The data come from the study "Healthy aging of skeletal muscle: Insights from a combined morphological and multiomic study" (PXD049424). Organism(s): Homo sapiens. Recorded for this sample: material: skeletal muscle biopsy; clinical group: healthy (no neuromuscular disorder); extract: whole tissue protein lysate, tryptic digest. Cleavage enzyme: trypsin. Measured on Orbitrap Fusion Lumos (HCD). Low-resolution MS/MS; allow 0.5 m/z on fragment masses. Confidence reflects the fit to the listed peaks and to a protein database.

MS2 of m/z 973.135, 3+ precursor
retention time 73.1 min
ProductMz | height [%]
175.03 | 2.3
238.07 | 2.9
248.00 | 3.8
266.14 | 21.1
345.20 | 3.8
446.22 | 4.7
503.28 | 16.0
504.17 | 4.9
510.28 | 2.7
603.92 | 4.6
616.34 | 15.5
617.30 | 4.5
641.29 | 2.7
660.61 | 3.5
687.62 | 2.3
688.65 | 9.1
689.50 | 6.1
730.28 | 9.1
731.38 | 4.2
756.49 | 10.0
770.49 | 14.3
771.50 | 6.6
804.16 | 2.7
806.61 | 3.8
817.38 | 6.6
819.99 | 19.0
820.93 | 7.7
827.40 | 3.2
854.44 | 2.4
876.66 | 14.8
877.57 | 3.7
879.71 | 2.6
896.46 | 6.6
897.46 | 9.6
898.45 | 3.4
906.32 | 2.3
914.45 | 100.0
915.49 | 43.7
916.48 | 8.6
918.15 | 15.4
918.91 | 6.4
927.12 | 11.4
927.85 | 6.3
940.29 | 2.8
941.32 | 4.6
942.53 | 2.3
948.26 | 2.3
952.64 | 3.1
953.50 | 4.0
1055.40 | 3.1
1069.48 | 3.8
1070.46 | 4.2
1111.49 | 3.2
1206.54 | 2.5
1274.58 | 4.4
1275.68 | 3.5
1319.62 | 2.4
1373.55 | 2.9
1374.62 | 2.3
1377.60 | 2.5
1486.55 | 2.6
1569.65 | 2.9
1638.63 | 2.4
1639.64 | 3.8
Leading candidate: AGHPFMWNQHLGYVLTC(+47.98)PSNLGTGLR
Match probability: 0.90
Molecular formula: C129H193N37O37S2
Matched intensity: 75%
Cleavages seen: 21 of 25
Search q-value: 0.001
From protein: Creatine kinase M-type (CKM, P06732)
Organism: Homo sapiens
Neutral mass: 2916.383 Da
Residues whose order the peaks leave open: A1-H3, P4-F5, G24-L25
Fragment annotation:
175.03 → y1
238.07 → a3
248.00 → b3-18
266.14 → b3
345.20 → y3
446.22 → y4
503.28 → y5
504.17 → y5 13C
510.28 → b5
603.92 → b10^2
616.34 → y6
617.30 → y6 13C
641.29 → b6
688.65 → b12^2
730.28 → y7
731.38 → y7 13C
770.49 → b13^2
817.38 → y8
819.99 → b14^2
827.40 → b7
876.66 → b15^2
896.46 → y9-18
897.46 → y9-17
898.45 → y9-17 13C
914.45 → y9
915.49 → y9 13C
918.15 → b16-18^2
927.12 → b16^2
941.32 → b8
1069.48 → b9
1206.54 → b10
1319.62 → b11
1638.63 → b14